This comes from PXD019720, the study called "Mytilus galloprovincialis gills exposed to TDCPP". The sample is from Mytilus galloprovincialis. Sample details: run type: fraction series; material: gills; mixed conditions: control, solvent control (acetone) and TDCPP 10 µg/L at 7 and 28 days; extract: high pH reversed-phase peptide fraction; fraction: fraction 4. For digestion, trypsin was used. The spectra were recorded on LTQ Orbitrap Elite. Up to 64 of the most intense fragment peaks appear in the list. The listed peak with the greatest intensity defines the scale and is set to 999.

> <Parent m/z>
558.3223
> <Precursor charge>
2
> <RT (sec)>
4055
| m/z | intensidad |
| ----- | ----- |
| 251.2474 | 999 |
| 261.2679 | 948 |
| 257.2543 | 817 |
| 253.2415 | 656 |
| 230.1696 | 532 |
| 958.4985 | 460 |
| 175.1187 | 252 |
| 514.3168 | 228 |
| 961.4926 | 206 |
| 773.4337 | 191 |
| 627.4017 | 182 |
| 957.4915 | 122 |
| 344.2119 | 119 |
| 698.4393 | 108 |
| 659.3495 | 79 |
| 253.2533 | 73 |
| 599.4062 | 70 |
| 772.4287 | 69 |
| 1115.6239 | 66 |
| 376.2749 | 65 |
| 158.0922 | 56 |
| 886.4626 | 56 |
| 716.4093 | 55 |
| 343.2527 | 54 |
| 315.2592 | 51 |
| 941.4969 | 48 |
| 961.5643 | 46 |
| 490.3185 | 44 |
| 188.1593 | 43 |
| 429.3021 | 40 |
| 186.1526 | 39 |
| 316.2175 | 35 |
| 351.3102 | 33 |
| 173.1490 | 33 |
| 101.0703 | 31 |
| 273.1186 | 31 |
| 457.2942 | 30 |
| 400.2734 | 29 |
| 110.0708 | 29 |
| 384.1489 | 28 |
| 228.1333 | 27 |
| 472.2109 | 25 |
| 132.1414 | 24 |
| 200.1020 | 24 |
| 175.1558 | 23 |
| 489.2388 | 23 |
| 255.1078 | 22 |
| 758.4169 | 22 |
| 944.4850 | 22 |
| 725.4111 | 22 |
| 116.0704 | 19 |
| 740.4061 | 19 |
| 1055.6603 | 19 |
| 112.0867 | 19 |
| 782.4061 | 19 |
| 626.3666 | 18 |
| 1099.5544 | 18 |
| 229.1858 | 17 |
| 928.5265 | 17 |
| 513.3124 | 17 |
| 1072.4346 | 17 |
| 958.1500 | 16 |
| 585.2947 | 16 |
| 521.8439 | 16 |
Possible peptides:
#1 [TMT6plex]-NLGIAQDR	0.99
PTMs: a TMT 6/10/11-plex tag on the N-terminus
Matched intensity: 26%
Cleavages seen: 6 of 7
Measured neutral mass: 1114.630 Da
Fragment annotation: y1 175.1187; y4 489.2388; y6 659.3495; y7 772.4287; b1 344.2119; b2 457.2942; b3 514.3168; b4 627.4017; b5 698.4393; y1-NH3 158.0922; y2-NH3 273.1186; y4-NH3 472.2109; y5-NH3 585.2947; a1 316.2175; a2 429.3021; a4 599.4062; immonium Q 101.0703; immonium R-NH3 112.0867; whole tag 230.1696